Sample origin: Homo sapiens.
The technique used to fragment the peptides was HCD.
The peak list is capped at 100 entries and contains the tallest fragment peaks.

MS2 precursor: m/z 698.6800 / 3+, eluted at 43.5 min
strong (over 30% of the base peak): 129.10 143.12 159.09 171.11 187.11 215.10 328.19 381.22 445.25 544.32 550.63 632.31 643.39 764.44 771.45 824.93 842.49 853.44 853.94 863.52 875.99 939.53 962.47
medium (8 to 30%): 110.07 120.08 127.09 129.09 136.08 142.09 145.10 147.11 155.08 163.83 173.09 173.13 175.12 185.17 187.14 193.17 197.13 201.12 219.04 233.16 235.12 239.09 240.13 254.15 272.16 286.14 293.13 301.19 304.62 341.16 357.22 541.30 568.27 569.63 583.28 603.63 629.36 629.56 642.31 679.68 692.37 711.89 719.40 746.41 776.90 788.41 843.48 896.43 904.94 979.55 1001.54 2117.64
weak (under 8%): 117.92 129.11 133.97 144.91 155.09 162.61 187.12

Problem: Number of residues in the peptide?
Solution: Residue count: 19.

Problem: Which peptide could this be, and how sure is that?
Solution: {"LDC[+57.0215]GPESNKNHAQVVAQAR": 0.99}

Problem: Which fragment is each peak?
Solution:
175.12  y1
445.25  y4
544.32  y5
643.39  y6
771.45  y7
842.49  y8
979.55  y9
824.93  y15++
853.44  y16++
201.12  a2
110.07  imm(H)
853.94  y16++ isotope